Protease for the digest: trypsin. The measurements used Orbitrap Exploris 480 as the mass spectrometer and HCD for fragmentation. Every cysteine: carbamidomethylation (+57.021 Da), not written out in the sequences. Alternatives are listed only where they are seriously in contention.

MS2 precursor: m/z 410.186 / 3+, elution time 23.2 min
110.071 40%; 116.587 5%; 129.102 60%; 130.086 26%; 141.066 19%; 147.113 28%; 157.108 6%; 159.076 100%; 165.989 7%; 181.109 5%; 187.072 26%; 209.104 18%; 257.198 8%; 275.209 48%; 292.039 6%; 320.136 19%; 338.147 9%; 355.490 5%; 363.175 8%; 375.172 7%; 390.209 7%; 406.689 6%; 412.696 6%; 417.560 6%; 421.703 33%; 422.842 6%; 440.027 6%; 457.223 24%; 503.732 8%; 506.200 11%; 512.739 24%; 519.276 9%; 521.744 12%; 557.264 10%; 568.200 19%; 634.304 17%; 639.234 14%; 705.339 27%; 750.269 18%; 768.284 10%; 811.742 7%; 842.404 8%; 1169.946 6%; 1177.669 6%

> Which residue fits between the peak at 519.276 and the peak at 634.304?
The spacing of 115.028 matches aspartate (D), whose residue mass is 115.027.

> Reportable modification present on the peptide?
No modification to report.

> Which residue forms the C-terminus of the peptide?
That is lysine (K).

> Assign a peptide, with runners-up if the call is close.
DAEAHADEDKK, high

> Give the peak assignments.
159.076 is a2, 129.102 is y1-H2O, 275.209 is y2, 110.071 is immonium H, 421.703 is y7++, 147.113 is y1, 705.339 is y6, 130.086 is y1-NH3, 187.072 is b2, 457.223 is y8++, 512.739 is y9-H2O++, 320.136 is internal EAH-H2O, 209.104 is internal AH, 634.304 is y5, 521.744 is y9++, 506.200 is b5-H2O, 557.264 is y10++, 519.276 is y4, 338.147 is internal EAH, 842.404 is y7, 257.198 is y2-H2O, 412.696 is y7-H2O++, 181.109 is internal AH-CO

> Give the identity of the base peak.
That's a2 at m/z 159.076, in other words the first 2 residues (DA), charge 1+, minus CO.